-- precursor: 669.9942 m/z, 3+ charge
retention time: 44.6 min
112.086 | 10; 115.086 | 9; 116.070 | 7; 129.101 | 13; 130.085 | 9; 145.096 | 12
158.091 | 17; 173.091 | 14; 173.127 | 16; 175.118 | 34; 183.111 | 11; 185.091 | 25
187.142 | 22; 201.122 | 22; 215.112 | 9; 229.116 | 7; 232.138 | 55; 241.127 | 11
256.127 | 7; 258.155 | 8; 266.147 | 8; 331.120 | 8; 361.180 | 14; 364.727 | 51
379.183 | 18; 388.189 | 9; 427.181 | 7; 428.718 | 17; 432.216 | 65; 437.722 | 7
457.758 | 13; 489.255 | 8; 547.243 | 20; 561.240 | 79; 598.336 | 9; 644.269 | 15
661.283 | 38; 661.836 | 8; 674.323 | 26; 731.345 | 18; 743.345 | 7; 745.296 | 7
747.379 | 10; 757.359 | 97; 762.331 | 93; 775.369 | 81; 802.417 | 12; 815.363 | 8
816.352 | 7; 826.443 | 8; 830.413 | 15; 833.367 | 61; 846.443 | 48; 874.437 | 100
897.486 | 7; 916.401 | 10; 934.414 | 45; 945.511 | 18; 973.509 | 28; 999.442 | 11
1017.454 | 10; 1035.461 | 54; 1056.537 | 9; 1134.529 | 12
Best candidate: TRGMDITVVTTATNDAEGR [almost certain]
Formula: C80H138N26O32S
Calculated mass: 2006.9691 Da
Error: -4.2 ppm
Matched intensity: 80%
Backbone bonds with an ion: 16 of 18
Source protein: Large ribosomal subunit protein uL5 (rplE, Q9L0C8)
Location: 154-172
Species: Streptomyces coelicolor
Residues the ladder does not order: T1-R2, M4-D5
Matched peaks: Imm-R-NH3 at 112.086; int(TA-CO) at 145.096; b3 2+ at 158.091; int(TA) at 173.091; int(TV-CO) at 173.127; y1 at 175.118; int(TV-H2O) at 183.111; int(TV) at 201.122; y2-NH3 at 215.112; int(DI) at 229.116; y2 at 232.138; b2-NH3 at 241.127; b2 at 258.155; int(TND) at 331.120; y3 at 361.180; b7-H2O 2+ at 379.183; b7 2+ at 388.189; b8-H2O 2+ at 428.718; y4 at 432.216; b8 2+ at 437.722; y5 at 547.243; b5 at 561.240; y6 at 661.283; b6 at 674.323; a7 at 747.379; b7-H2O at 757.359; y7 at 762.331; b7 at 775.369; y8-H2O at 815.363; y8 at 833.367; a8 at 846.443; b8 at 874.437; y9-H2O at 916.401; y9 at 934.414; a9 at 945.511; b9 at 973.509; y10-H2O at 1017.454; y10 at 1035.461; b10-H2O at 1056.537; y11 at 1134.529

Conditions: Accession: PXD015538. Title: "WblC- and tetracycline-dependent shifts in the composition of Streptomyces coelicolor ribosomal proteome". The specimen is from Streptomyces coelicolor A3(2). Sample conditions: strain: A3(2); material: 70S ribosome fraction; genotype: wild type; treatment: untreated. enzyme=trypsin. Peptides were fragmented with HCD and the spectra were recorded on Q Exactive.